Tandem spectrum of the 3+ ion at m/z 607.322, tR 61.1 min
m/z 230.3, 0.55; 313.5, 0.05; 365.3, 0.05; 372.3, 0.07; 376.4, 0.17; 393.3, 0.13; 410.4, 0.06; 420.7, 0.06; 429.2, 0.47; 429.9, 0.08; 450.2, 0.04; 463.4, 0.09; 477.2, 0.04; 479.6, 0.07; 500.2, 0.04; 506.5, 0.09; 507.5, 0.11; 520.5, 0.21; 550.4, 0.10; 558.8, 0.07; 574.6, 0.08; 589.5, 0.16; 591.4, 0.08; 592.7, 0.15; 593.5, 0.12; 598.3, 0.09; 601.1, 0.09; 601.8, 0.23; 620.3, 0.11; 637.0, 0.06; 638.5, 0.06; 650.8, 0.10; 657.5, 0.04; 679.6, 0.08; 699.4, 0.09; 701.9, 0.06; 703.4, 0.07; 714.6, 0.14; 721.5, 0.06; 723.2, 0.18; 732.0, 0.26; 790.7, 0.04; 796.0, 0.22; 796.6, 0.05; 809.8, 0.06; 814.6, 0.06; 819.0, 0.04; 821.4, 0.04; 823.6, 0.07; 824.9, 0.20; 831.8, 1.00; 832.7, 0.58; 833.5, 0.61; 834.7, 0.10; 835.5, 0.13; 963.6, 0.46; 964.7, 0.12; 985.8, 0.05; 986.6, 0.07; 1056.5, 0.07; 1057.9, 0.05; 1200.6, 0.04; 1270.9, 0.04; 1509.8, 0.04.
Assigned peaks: 376.4 y1, 463.4 y2, 520.5 y3, 835.5 y6, 986.6 y7, 1200.6 y9, 601.1 y9(2+), 657.5 y10(2+), 714.6 y11(2+), 393.3 b1, 507.5 b2, 620.3 b3, 985.8 b6, 650.8 b9(2+), 679.6 b10(2+), 723.2 b11(2+), 589.5 y4-18, 550.4 y8(2+) or b7(2+)
Candidates:
1. [TMT6plex]-YNLTLENNSGSK[TMT6plex], carrying a sodium ion in place of a proton (+21.982 Da) at an undetermined site (confidence 0.90)
Source protein: Titin (Ttn, A2ASS6)
Position in protein: 26965-26976
Taxon: Mus musculus

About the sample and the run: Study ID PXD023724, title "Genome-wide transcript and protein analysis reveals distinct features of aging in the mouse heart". The specimen is from Mus musculus. The enzyme used for digestion was trypsin. Instrument: Orbitrap Fusion; fragmentation: CID. Fragments were measured at unit resolution, so match them within 0.5 m/z.